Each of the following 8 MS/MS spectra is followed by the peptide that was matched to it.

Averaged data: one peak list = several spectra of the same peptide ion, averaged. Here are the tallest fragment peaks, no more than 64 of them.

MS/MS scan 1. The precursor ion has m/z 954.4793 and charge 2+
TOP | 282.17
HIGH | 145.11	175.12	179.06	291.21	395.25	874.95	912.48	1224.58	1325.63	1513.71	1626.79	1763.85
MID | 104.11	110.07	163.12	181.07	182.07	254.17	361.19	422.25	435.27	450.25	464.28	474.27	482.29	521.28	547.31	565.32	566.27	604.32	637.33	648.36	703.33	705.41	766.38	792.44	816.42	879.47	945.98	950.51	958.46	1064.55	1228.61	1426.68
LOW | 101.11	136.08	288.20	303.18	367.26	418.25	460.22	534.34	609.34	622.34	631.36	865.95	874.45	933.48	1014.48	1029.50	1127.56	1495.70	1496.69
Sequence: (itraq4)-HISTTC(cam)NASSGNVFLR (99%)
Share of listed intensity explained: 58%
Peaks accounted for:
- Imm-H, 110.07
- cleaved tag, 145.11
- y1, 175.12
- a1, 254.17
- b1, 282.17
- y2, 288.20
- int. NVF, 361.19
- a2, 367.26
- b2, 395.25
- y3-NH3, 418.25
- y3, 435.27
- b3-H2O, 464.28
- int. NVFL, 474.27
- b3, 482.29
- y4, 534.34
- b4-H2O, 565.32
- y5-NH3, 631.36
- y6, 705.41
- y7, 792.44
- y8, 879.47
- y9-NH3, 933.48
- parent-NH3(2+), 945.98
- y9, 950.51
- b7, 958.46
- b8, 1029.50
- y10, 1064.55
- y11, 1224.58
- y12, 1325.63
- y13, 1426.68
- y14-H2O, 1495.70
- y14-NH3, 1496.69
- y14, 1513.71
- y15, 1626.79

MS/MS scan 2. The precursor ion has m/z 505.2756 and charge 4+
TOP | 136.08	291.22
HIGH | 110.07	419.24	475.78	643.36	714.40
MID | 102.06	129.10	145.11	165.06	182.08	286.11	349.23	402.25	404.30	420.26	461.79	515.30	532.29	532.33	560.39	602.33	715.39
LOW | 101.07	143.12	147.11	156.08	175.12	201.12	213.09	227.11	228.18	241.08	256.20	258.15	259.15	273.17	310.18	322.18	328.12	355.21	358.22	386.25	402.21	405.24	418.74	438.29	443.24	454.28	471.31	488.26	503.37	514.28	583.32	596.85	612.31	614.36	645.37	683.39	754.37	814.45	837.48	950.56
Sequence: (itraq4)-K(itraq4)YEQLLEENYEK(itraq4) (99%)
Share of listed intensity explained: 42%
Protein's organism: Plasmodium falciparum
Peaks accounted for:
- Imm-Q, 101.07
- Imm-E, 102.06
- Imm-Y, 136.08
- cleaved tag, 145.11
- y1, 291.22
- b3(2+), 355.21
- y2-H2O, 402.25
- b4(2+), 419.24
- y2, 420.26
- b5(2+), 475.78
- b6(2+), 532.33
- y3, 583.32
- b7(2+), 596.85
- b4, 837.48
- b5, 950.56

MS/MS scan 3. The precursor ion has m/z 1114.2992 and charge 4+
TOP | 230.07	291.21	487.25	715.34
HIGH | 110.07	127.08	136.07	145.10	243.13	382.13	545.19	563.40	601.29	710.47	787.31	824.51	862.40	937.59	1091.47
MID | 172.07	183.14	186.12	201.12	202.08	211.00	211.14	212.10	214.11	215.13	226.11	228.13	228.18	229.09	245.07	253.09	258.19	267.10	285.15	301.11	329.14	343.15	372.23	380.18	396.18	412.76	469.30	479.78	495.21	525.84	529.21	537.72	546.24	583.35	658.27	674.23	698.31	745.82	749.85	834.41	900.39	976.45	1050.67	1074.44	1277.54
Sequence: (itraq4)-LNDNNFNDADNVNDILEYDHEIIQNSDDILNFK(itraq4)K(itraq4) (90%)
Share of listed intensity explained: 76%
Peaks accounted for:
- Imm-H, 110.07
- Imm-Y, 136.07
- cleaved tag, 145.10
- int. NV-CO, 186.12
- int. NS, 202.08
- int. NV, 214.11
- int. LE-CO, 215.13
- int. LN, 228.13
- int. NN, 229.09
- int. ND, 230.07
- int. LE, 243.13
- int. DH, 253.09
- b1, 258.19
- int. HE, 267.10
- y1, 291.21
- int. NDA, 301.11
- int. DNV, 329.14
- int. NDI, 343.15
- b2, 372.23
- int. HEI, 380.18
- int. DHE, 382.13
- y4(2+), 412.76
- y5(2+), 469.30
- b3, 487.25
- int. DHEI, 495.21
- y6(2+), 525.84
- int. EYDH, 545.19
- y2, 563.40
- y7(2+), 583.35
- b4, 601.29
- b5-NH3, 698.31
- y3, 710.47
- b5, 715.34
- y4, 824.51
- a6, 834.41
- b6, 862.40
- y5, 937.59
- b7, 976.45
- y6, 1050.67
- b8-NH3, 1074.44
- b8, 1091.47
- b10, 1277.54

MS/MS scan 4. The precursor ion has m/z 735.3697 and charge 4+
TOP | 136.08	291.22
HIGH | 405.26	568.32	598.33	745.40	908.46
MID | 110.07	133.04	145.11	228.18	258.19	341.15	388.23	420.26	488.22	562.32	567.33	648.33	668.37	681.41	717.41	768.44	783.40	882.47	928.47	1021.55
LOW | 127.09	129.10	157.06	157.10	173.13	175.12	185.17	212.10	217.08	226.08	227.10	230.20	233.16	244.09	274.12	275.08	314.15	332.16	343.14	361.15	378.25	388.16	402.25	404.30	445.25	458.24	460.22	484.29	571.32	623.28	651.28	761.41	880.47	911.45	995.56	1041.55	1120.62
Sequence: (itraq4)-IPENFYLVSSSENC(cam)LIC(cam)SIYNK(itraq4) (99%)
Share of listed intensity explained: 73%
Protein's organism: Plasmodium falciparum
Peaks accounted for:
- Imm-C(cam), 133.04
- Imm-Y, 136.08
- cleaved tag, 145.11
- int. SE, 217.08
- int. EN-H2O, 226.08
- int. PE, 227.10
- a1, 230.20
- int. EN, 244.09
- b1, 258.19
- int. C(cam)L, 274.12
- int. NC(cam), 275.08
- y1, 291.22
- int. PEN, 341.15
- int. IC(cam)S-H2O, 343.14
- int. IC(cam)S, 361.15
- int. NC(cam)L, 388.16
- y2-NH3, 388.23
- y2, 405.26
- b3, 484.29
- int. PENF, 488.22
- y3, 568.32
- b4, 598.33
- int. PENFY, 651.28
- y4, 681.41
- a5, 717.41
- b5, 745.40
- y5, 768.44
- a6, 880.47
- b6, 908.46
- y6-NH3, 911.45
- y6, 928.47
- b7, 1021.55
- y7, 1041.55
- b8, 1120.62

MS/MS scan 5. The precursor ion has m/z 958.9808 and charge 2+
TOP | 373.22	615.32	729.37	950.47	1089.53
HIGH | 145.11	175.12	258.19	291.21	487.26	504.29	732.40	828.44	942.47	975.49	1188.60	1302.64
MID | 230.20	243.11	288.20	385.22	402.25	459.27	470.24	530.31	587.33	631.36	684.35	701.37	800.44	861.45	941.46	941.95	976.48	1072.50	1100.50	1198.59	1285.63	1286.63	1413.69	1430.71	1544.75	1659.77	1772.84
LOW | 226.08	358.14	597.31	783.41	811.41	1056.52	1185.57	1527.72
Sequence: (itraq4)-LDNQNVNNETTQNIR (99%)
Share of listed intensity explained: 89%
Peaks accounted for:
- cleaved tag, 145.11
- y1, 175.12
- a1, 230.20
- int. NQ, 243.11
- b1, 258.19
- y2, 288.20
- int. DNQ, 358.14
- b2, 373.22
- y3-NH3, 385.22
- y3, 402.25
- a3, 459.27
- b3-NH3, 470.24
- b3, 487.26
- y4, 530.31
- a4, 587.33
- b4-H2O, 597.31
- b4, 615.32
- y5, 631.36
- a5, 701.37
- b5, 729.37
- y6, 732.40
- a6, 800.44
- b6-NH3, 811.41
- b6, 828.44
- y7, 861.45
- b7, 942.47
- parent-NH3(2+), 950.47
- y8, 975.49
- y8 iso1, 976.48
- b8, 1056.52
- y9-NH3, 1072.50
- y9, 1089.53
- b9, 1185.57
- y10, 1188.60
- y11-NH3, 1285.63
- b10, 1286.63
- y11, 1302.64
- y12-NH3, 1413.69
- y12, 1430.71
- y13-NH3, 1527.72
- y13, 1544.75
- y14, 1659.77

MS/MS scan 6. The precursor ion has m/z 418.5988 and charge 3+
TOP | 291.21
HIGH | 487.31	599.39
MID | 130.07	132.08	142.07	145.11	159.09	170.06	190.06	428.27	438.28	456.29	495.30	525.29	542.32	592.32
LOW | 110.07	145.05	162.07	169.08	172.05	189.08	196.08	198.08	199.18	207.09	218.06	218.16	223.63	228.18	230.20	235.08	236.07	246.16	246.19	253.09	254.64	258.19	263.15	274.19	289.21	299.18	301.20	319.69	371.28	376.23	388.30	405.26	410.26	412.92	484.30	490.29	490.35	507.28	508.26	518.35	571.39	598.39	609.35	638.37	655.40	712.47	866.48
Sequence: (itraq4)-ILDLLNHK(itraq4) (99%)
Share of listed intensity explained: 52%
Peaks accounted for:
- Imm-H, 110.07
- cleaved tag, 145.11
- a1, 230.20
- b1, 258.19
- y3-NH3(2+), 263.15
- y1-NH3, 274.19
- y1, 291.21
- y4-NH3(2+), 319.69
- b2, 371.28
- y5-NH3(2+), 376.23
- y2-H2O, 410.26
- parent-NH3(3+), 412.92
- y2, 428.27
- y7-NH3(2+), 490.29
- y3-NH3, 525.29
- y3, 542.32
- a4, 571.39
- b4, 599.39
- y4-NH3, 638.37
- y4, 655.40
- b5, 712.47
- y6-NH3, 866.48

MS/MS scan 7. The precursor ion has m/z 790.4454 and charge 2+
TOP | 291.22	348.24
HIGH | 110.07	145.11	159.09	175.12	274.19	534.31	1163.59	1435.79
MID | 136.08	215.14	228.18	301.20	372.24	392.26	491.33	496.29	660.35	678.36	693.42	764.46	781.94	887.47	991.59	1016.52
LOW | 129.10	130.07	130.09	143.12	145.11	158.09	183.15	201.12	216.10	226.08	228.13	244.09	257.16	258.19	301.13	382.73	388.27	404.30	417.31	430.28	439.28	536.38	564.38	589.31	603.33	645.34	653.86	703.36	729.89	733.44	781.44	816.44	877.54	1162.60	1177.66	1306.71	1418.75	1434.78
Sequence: (itraq4)-K(itraq4)FEALNWEVR (99%)
Share of listed intensity explained: 42%
Peaks accounted for:
- cleaved tag, 145.11
- y1-NH3, 158.09
- Imm-W, 159.09
- y1, 175.12
- y2-NH3, 257.16
- y2, 274.19
- b1, 417.31
- b5(2+), 439.28
- b6(2+), 496.29
- a2, 536.38
- b2, 564.38
- y4, 589.31
- b8-NH3(2+), 645.34
- b8(2+), 653.86
- b3, 693.42
- y5, 703.36
- b4, 764.46
- parent-H2O(2+), 781.44
- parent-NH3(2+), 781.94
- y6, 816.44
- b5, 877.54
- y7, 887.47
- b6, 991.59
- y8, 1016.52
- y9, 1163.59
- b7, 1177.66
- b8, 1306.71

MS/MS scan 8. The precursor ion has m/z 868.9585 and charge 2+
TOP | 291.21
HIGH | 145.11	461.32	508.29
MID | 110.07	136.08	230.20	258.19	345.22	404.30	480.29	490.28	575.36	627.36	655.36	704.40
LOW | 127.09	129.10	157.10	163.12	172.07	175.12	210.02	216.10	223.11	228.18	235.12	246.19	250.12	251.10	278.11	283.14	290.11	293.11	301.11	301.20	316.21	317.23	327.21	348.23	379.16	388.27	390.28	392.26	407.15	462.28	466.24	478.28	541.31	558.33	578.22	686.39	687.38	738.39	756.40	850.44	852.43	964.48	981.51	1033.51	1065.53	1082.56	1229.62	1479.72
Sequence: (itraq4)-LSYFTNYENGIK(itraq4) (99%)
Share of listed intensity explained: 85%
Peaks accounted for:
- Imm-Y, 136.08
- cleaved tag, 145.11
- int. NG, 172.07
- int. TN, 216.10
- int. SY-CO, 223.11
- a1, 230.20
- int. NY-CO, 250.12
- int. SY, 251.10
- b1, 258.19
- int. NY, 278.11
- y1, 291.21
- int. YE, 293.11
- int. ENG, 301.11
- a2, 317.23
- b2-H2O, 327.21
- b2, 345.22
- int. TNY, 379.16
- y2, 404.30
- int. NYE, 407.15
- y3, 461.32
- a3, 480.29
- b3-H2O, 490.28
- b3, 508.29
- y4-NH3, 558.33
- y4, 575.36
- a4, 627.36
- b4, 655.36
- y5-H2O, 686.39
- y5-NH3, 687.38
- y5, 704.40
- b5-H2O, 738.39
- b5, 756.40
- y6-NH3, 850.44
- b6-H2O, 852.43
- y7-NH3, 964.48
- y7, 981.51
- b7, 1033.51
- y8-NH3, 1065.53
- y8, 1082.56
- y9, 1229.62
- y11, 1479.72

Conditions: organism=Plasmodium falciparum. Fragmentation method: HCD.